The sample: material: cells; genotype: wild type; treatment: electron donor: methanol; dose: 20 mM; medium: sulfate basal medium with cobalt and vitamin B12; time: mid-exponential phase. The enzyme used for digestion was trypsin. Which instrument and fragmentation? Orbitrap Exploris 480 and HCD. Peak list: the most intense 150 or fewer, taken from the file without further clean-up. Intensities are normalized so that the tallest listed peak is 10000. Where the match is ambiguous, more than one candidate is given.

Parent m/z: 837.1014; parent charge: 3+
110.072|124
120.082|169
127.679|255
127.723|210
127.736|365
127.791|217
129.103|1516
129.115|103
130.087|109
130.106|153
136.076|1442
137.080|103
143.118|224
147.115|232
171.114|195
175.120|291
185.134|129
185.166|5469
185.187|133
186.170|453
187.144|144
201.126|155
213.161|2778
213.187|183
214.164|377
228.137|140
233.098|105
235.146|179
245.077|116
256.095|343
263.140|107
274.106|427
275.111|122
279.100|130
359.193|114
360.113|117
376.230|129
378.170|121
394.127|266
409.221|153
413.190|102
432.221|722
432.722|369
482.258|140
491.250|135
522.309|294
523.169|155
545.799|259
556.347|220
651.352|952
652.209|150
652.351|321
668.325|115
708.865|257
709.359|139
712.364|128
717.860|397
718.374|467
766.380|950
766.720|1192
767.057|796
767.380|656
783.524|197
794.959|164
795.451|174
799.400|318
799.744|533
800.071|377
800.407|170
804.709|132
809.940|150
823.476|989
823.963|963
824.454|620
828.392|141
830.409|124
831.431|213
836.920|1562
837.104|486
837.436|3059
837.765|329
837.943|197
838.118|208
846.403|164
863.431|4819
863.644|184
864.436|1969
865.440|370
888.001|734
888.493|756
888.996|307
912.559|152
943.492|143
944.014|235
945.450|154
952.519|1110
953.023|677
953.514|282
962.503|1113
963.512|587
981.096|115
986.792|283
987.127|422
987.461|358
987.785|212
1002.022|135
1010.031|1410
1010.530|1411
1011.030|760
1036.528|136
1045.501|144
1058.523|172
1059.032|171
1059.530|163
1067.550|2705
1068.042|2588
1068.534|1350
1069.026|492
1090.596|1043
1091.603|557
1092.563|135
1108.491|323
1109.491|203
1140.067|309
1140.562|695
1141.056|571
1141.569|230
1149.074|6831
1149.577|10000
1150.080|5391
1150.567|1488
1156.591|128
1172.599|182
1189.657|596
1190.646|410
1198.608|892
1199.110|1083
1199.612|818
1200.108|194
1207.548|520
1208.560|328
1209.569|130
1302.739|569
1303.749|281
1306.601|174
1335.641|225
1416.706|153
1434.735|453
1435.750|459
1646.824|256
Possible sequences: {"IVYDDEEGGTKLVKVPDEIAYR": "99%"}
Modifications: none
Chemical formula: C112H177N27O38
Calculated mass: 2508.2748 Da
Precursor mass error: +3.0 ppm
Bond coverage: 18 of 21
Protein: Phosphoenolpyruvate synthase (C3Y92_12885, A0A4P6HLI7)
Location: 370-391
Observed mass: 2508.282 Da
Fragment annotation: imm(R) (129.115); imm(Y) (136.076); imm(Y) M+1 (137.080); y1 (175.120); a2 (185.166); a2 M+1 (186.170); b2 (213.161); b2 M+1 (214.164); VY-CO internal (235.146); DE internal (245.077); VY internal (263.140); YD internal (279.100); b3 (376.230); VYD internal (378.170); YDD internal (394.127); y3 (409.221); y7++ (432.221); y7++ M+1 (432.722); b4 (491.250); y4 (522.309); YDDE internal (523.169); y9++ (545.799); y5 (651.352); y5 M+1 (652.351); y6 (766.380); y6 M+1 (767.380); y14++ (794.959); y15++ (823.476); precursor-NH3+++ (831.431); precursor+++ (837.104); y7-NH3 (846.403); y7 (863.431); y7 M+1 (864.436); y7 M+2 (865.440); y16++ (888.001); y17-NH3++ (944.014); y17++ (952.519); y17++ M+1 (953.023); y8 (962.503); y8 M+1 (963.512); y18++ (1010.031); y18++ M+1 (1010.530); y18++ M+2 (1011.030); y19-H2O++ (1058.523); y19-H2O++ M+1 (1059.032); y19-H2O++ M+2 (1059.530); y19++ (1067.550); y9 (1090.596); y9 M+1 (1091.603); y20-H2O++ (1140.067); y20-NH3++ (1140.562); y20-NH3++ M+1 (1141.056); y20++ (1149.074); y20++ M+1 (1149.577); y20++ M+2 (1150.080); y10 (1189.657); y21++ (1198.608); y21++ M+1 (1199.110); y21++ M+2 (1199.612); y21++ M+3 (1200.108); b11 (1207.548); b11 M+1 (1208.560); b11 M+2 (1209.569); y11 (1302.739); y11 M+1 (1303.749)